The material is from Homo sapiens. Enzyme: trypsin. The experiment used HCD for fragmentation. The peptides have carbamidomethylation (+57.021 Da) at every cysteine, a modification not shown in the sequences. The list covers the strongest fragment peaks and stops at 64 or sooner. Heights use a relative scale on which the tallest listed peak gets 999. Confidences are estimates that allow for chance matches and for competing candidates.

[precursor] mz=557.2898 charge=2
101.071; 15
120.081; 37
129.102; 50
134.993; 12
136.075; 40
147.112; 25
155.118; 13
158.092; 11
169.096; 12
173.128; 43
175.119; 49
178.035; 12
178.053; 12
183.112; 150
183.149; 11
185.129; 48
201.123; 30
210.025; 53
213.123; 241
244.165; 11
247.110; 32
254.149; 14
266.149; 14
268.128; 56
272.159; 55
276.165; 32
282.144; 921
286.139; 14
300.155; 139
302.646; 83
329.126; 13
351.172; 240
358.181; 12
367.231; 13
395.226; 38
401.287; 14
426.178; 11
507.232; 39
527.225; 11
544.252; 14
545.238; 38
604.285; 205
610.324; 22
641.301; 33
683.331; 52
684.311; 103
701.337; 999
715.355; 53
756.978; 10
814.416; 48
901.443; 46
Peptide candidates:
- [Acetyl]-GLSLPPACTR 99%
Precursor mass error: +0.2 ppm
Explained intensity: 84%
Bonds covered: 7 of 9
Measured neutral mass: 1112.565 Da
Residues the ladder does not order: G1-L2, A7-C8
Identified fragments:
- 701.34: y(6)
- 282.14: b(3)-H2O
- 213.12: b(2)
- 351.17: y(6) 2+
- 604.29: y(5)
- 183.11: internal-LS-H2O
- 300.16: b(3)
- 684.31: y(6)-NH3
- 302.65: y(5) 2+
- 272.16: a(3)
- 683.33: y(6)-H2O
- 175.12: y(1)
- 185.13: a(2)
- 814.42: y(7)
- 173.13: internal-LS-CO
- 507.23: y(4)
- 395.23: b(4)-H2O
- 276.17: y(2)
- 201.12: internal-LS
- 266.15: internal-PPA
- 329.13: internal-PAC
- 169.10: internal-PA
- 426.18: internal-PPAC
- 527.23: internal-PPACT
- 158.09: y(1)-NH3